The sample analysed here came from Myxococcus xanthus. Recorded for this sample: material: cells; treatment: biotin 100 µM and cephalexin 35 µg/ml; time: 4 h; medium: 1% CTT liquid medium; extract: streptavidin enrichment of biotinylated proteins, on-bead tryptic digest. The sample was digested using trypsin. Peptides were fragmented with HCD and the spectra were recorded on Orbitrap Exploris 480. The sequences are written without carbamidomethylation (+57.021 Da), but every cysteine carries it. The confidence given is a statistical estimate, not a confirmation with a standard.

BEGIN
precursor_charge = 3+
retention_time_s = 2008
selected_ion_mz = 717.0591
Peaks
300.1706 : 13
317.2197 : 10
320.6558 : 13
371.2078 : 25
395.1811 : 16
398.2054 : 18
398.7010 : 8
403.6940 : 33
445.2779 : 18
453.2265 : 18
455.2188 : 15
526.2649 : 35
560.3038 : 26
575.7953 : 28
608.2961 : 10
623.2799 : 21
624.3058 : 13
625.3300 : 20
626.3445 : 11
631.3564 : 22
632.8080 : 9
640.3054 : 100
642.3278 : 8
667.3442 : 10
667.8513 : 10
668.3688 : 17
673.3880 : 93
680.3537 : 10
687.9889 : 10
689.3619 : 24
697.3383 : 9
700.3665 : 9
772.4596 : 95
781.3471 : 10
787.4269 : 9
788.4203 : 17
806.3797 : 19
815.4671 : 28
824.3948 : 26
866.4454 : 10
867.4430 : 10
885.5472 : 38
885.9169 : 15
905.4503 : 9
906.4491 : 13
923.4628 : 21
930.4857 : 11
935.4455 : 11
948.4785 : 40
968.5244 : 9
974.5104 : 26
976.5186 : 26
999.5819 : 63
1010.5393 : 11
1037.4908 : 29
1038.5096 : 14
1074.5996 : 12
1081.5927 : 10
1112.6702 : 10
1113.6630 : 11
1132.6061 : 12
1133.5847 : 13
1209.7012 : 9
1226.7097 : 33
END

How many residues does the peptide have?
Length: 20 residues.

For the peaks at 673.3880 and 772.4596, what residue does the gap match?
For a gap of 99.0716, the match is valine (V), with residue mass 99.0684.

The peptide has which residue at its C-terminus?
K (lysine).

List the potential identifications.
PTQQANPSVNLNLVLDQVAK
Confidence: near certain, 99%

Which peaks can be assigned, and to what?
{"b6": 640.3054, "y7": 772.4596, "y6": 673.3880, "y9": 999.5819, "y8": 885.5472, "b5": 526.2649, "y11": 1226.7097, "b10": 1037.4908, "b8": 824.3948, "y5": 560.3038, "b6-NH3": 623.2799, "b9": 923.4628, "PSVNLN internal": 625.3300, "b8-H2O": 806.3797, "y4": 445.2779, "NPSV internal": 398.2054, "b4": 455.2188, "b9-NH3": 906.4491, "y10": 1112.6702, "y3": 317.2197, "y11-NH3": 1209.7012, "b9-H2O": 905.4503}

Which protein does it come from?
Transcription termination/antitermination protein NusA (nusA, A0AAE6KRH6), residues 2 to 21.

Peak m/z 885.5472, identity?
The identity of the m/z 885.5472 peak is y8: the last 8 residues (LVLDQVAK), charge 1+.

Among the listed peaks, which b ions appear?
b4, b5, b6, b8, b9 and b10.